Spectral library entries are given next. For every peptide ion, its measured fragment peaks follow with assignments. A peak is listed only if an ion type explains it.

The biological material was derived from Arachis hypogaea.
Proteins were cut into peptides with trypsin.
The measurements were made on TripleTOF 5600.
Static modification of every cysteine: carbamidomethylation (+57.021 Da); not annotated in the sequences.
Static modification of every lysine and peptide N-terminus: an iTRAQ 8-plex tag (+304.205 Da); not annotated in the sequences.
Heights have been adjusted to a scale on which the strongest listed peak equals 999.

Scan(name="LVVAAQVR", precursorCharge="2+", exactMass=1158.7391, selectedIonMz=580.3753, mz=[1159.742, 742.459, 418.293, 175.119, 643.386, 517.359, 305.210, 544.329, 158.093, 616.427, 257.163, 370.208, 390.302, 473.280, 385.213, 687.463, 274.190, 758.491], intensity=[999, 453, 447, 262, 250, 215, 162, 126, 115, 99, 85, 77, 77, 63, 57, 56, 53, 45], label=["p", "y7", "b1", "y1", "y6", "b2", "whole tag", "y5", "y1-NH3", "b3", "y2-NH3", "int VAAQ", "a1", "y4", "y3-NH3", "b4", "y2", "b5"])
Est. probability: 0.99

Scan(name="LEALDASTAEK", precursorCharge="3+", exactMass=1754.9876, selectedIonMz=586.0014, mz=[618.373, 451.319, 418.292, 547.334, 846.481, 651.389, 731.457, 752.439, 562.342, 986.557, 300.153, 519.333, 390.306], intensity=[999, 866, 747, 696, 360, 254, 175, 154, 139, 136, 113, 99, 94], label=["b3", "y1", "b1", "b2", "b5", "y3", "b4", "y4", "y2-H2O", "b7-H2O", "int ALD", "a2", "a1"])
Est. probability: 0.99